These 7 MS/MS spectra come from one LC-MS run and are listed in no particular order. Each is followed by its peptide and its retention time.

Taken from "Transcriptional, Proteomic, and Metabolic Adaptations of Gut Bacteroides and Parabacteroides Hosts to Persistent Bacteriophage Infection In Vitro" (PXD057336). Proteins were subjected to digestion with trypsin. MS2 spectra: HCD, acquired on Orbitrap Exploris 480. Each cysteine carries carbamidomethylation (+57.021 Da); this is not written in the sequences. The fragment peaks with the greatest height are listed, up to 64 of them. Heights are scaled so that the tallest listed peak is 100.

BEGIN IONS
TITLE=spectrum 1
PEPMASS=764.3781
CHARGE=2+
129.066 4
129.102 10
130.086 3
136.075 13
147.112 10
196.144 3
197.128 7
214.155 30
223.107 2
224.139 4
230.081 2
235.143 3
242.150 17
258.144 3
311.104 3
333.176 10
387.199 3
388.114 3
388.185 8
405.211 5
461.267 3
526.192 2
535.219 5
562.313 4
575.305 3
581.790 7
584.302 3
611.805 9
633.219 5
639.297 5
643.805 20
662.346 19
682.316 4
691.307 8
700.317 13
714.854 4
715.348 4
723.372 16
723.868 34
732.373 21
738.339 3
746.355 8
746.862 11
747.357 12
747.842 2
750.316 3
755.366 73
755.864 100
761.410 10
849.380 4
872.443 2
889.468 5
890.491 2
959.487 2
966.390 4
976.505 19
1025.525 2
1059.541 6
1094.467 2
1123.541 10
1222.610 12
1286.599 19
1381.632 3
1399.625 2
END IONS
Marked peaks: y1 = 147.11, y3 = 333.18, y4 = 461.27, y5 = 575.31, y6 = 662.35, y7 = 761.41, y8 = 889.47, y9 = 976.51, y10 = 1123.54, y11 = 1286.60, y11²⁺ = 643.81, b2 = 242.15, b3 = 405.21, b12 = 1381.63, y1-H2O = 129.10, y1-NH3 = 130.09, y2-H2O = 258.14, y8-NH3 = 872.44, y9-NH3 = 959.49, y10-CH4SO = 1059.54, y11-CH4SO = 1222.61, y11-CH4SO²⁺ = 611.81, b2-H2O = 224.14, b3-H2O = 387.20, b3-NH3 = 388.19, b4-NH3 = 535.22, b6-NH3 = 750.32, b7-NH3 = 849.38, b12-H2O²⁺ = 682.32, a2 = 214.16, precursor-CH4SO²⁺ = 732.37, precursor-H2O²⁺ = 755.37, precursor-NH3²⁺ = 755.86, internal YM(ox) = 311.10, internal YM(ox)SQ = 526.19, immonium Y = 136.08
First choice: QIYM(ox)SQVSNKGEK
Est. probability: 99%
Recorded at 35.3 min

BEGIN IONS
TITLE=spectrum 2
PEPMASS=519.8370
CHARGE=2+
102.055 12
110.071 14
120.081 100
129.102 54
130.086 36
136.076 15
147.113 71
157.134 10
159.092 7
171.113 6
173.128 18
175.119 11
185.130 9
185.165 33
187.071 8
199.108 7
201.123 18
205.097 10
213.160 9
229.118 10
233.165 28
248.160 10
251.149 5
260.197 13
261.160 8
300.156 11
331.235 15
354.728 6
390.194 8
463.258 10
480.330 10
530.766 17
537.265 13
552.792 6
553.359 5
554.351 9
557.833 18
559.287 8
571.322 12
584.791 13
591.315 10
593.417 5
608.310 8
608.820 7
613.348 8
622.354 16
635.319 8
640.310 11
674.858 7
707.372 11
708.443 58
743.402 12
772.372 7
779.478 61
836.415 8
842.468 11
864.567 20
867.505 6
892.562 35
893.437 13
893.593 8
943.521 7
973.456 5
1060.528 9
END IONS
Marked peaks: y1 = 147.11, y2 = 260.20, y3 = 331.24, b4 = 480.33, b5 = 593.42, b6 = 708.44, b6²⁺ = 354.73, b7 = 779.48, b8 = 892.56, y1-H2O = 129.10, y1-NH3 = 130.09, y8-H2O = 864.57, internal LDA = 300.16
First choice: RLPILDAIK
Est. probability: 99%
Probably mixed in: FGEGIFGADK, charge 2, m/z 520.76; its peaks: b2 = 205.10, y5 = 537.27, y7 = 707.37, y8 = 836.42, y9 = 893.44
Recorded at 69.9 min

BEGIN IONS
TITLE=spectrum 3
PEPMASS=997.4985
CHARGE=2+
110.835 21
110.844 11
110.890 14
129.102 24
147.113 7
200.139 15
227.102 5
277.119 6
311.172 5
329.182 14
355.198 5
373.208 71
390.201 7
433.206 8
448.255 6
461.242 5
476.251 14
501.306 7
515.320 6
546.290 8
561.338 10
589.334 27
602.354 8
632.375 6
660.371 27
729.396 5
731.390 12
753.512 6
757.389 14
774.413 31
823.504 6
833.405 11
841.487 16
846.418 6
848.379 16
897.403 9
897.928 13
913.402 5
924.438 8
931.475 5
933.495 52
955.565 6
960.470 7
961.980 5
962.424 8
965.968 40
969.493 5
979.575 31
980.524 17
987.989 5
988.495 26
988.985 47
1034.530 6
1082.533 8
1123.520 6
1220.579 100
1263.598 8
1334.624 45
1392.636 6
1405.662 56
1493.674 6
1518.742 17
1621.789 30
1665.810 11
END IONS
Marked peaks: y1 = 147.11, y3 = 373.21, y4 = 501.31, y5 = 602.35, y6 = 731.39, y7 = 846.42, y8 = 960.47, y9 = 1123.52, y10 = 1220.58, y11 = 1334.62, y12 = 1405.66, y13 = 1518.74, y14 = 1665.81, y14²⁺ = 833.41, y15²⁺ = 897.93, y16²⁺ = 961.98, b2 = 200.14, b3 = 329.18, b4 = 476.25, b5 = 589.33, b6 = 660.37, b7 = 774.41, b9 = 1034.53, b11 = 1263.60, b12 = 1392.64, b13 = 1493.67, b14 = 1621.79, b16²⁺ = 924.44, y1-H2O = 129.10, y3-H2O = 355.20, b3-H2O = 311.17, b7-NH3 = 757.39, a4 = 448.26, a5 = 561.34, a6 = 632.38, precursor-H2O²⁺ = 988.50, precursor-NH3²⁺ = 988.99, internal PE = 227.10, internal EF = 277.12, internal EFI = 390.20, internal EFIA = 461.24
First choice: AKEFIANPYNDETKPEK
Est. probability: 99%
Recorded at 44.9 min

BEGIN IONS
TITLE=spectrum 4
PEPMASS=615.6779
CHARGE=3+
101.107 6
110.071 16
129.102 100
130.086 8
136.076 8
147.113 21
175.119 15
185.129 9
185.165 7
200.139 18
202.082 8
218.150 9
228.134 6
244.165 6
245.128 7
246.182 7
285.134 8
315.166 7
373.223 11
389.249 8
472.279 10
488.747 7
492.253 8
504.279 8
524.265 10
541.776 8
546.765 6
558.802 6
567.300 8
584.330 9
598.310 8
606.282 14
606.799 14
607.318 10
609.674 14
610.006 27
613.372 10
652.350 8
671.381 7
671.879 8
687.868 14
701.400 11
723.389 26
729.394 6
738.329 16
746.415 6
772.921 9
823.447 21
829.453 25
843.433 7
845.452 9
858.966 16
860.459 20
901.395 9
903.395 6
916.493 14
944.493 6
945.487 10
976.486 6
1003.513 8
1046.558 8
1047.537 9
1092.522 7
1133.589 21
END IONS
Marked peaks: y1 = 175.12, y3 = 389.25, y4 = 504.28, y6 = 746.42, y7 = 860.46, y9 = 1046.56, y10 = 1133.59, y10²⁺ = 567.30, y12²⁺ = 652.35, y13²⁺ = 687.87, y14²⁺ = 723.39, y15²⁺ = 772.92, y16²⁺ = 823.45, y17²⁺ = 858.97, b2 = 200.14, b7 = 613.37, b14²⁺ = 671.38, y6-NH3 = 729.39, y7-NH3 = 843.43, a1 = 101.11, precursor-H2O³⁺ = 609.67, precursor-NH3³⁺ = 610.01, b14²⁺ 13C = 671.88
First choice: KATVAAAVSSVNNKDLTR
Est. probability: 99%
Recorded at 44.1 min

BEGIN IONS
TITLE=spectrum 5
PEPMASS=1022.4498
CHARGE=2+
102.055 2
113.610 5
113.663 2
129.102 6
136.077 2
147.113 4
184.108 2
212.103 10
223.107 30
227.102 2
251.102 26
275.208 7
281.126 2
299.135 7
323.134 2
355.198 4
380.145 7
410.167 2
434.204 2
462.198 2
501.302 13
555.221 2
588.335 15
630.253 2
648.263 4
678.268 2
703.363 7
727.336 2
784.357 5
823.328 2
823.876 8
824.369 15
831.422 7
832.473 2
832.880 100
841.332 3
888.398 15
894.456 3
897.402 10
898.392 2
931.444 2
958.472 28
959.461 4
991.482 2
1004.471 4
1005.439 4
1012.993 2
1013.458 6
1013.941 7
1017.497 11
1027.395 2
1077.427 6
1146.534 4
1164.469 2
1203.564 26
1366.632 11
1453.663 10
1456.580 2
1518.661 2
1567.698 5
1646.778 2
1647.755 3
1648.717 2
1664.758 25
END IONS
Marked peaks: y1 = 147.11, y2 = 275.21, y4 = 501.30, y5 = 588.34, y6 = 703.36, y7 = 831.42, y8 = 1017.50, y9 = 1146.53, y10 = 1203.56, y11 = 1366.63, y12 = 1453.66, y12²⁺ = 727.34, y13 = 1567.70, y13²⁺ = 784.36, y14 = 1664.76, y14²⁺ = 832.88, y15²⁺ = 897.40, b2 = 251.10, b3 = 380.15, b6 = 678.27, b7 = 841.33, b9 = 1027.40, b12 = 1456.58, y1-H2O = 129.10, y14-H2O²⁺ = 823.88, y14-NH3²⁺ = 824.37, y15-H2O²⁺ = 888.40, b7-H2O = 823.33, a2 = 223.11, precursor-H2O²⁺ = 1013.46, precursor-NH3²⁺ = 1013.94, internal PN-CO = 184.11, internal PN = 212.10, internal EP = 227.10, internal PNS-H2O = 281.13, internal PNS = 299.14, internal PEK = 355.20, internal PNSY = 462.20, internal PNSYGE = 648.26, immonium E = 102.06, immonium Y = 136.08
First choice: SYEPNSYGEWQDSPEKK
Est. probability: 99%
Recorded at 48.9 min

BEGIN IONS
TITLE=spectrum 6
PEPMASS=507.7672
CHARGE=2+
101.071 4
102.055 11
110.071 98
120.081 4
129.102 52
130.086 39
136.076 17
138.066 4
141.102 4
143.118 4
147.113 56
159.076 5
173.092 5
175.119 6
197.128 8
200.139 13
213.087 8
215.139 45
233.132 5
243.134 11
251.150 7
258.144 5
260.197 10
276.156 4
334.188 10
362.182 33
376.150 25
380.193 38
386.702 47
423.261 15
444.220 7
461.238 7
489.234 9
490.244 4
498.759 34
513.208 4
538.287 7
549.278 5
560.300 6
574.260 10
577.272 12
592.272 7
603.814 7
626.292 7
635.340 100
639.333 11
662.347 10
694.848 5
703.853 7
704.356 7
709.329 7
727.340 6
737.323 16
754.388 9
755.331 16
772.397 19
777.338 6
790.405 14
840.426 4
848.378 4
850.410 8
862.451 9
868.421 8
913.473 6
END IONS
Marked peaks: y1 = 147.11, y2 = 260.20, y3 = 423.26, y4 = 538.29, y5 = 635.34, y6 = 772.40, y6²⁺ = 386.70, b2 = 243.13, b3 = 380.19, b5 = 592.27, b6 = 755.33, b7 = 868.42, y1-H2O = 129.10, y1-NH3 = 130.09, y6-H2O = 754.39, b3-H2O = 362.18, b5-H2O = 574.26, b6-H2O = 737.32, b7-H2O = 850.41, a1 = 102.06, a2 = 215.14, a6 = 727.34, a7 = 840.43, precursor-H2O²⁺ = 498.76, internal PD = 213.09, internal LH = 251.15, internal PDY = 376.15, internal PDYL = 489.23, internal HPDY = 513.21, immonium H = 110.07, immonium Y = 136.08
First choice: ELHPDYLK
Est. probability: 99%
Recorded at 43.8 min

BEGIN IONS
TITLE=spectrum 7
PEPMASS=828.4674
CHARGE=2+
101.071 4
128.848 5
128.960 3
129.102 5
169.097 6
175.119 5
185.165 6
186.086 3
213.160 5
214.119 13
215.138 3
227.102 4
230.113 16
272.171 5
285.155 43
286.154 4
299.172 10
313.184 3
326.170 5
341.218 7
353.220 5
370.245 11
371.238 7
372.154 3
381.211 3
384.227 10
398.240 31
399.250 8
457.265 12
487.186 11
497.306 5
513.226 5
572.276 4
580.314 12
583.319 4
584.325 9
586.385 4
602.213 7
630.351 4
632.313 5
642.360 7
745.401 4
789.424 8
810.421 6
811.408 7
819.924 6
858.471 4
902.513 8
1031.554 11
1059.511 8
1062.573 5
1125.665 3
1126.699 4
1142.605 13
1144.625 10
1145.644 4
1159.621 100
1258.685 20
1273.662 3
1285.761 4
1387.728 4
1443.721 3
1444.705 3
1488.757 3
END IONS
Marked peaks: y1 = 175.12, y5 = 632.31, y6 = 745.40, y7 = 858.47, y9 = 1062.57, y10 = 1159.62, y10²⁺ = 580.31, y11 = 1258.69, b2 = 214.12, b3 = 285.16, b4 = 398.24, b5 = 497.31, b11 = 1125.67, b4-NH3 = 381.21, a4 = 370.25, internal IV-CO = 185.17, internal NA = 186.09, internal IV = 213.16, internal LT = 215.14, internal NAI = 299.17, immonium Q = 101.07
First choice: VNAIVPGFLLTNQNR
Est. probability: 99%
Recorded at 94.8 min